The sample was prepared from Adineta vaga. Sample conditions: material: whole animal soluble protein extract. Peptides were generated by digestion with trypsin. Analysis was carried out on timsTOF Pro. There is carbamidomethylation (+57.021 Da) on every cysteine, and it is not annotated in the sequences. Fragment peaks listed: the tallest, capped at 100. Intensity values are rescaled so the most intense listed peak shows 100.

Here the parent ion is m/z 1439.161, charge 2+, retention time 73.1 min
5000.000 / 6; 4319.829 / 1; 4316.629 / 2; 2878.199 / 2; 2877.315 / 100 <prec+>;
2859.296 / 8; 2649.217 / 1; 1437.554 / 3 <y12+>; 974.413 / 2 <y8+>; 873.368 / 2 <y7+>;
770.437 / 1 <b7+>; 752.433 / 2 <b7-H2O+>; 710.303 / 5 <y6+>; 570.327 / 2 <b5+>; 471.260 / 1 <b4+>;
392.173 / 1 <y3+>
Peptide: TQQLVSLSEQNLVDCSTTYGNFGCR - high, 90%
Mods: only the fixed ones; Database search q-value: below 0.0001; Measured neutral mass: 2876.307 Da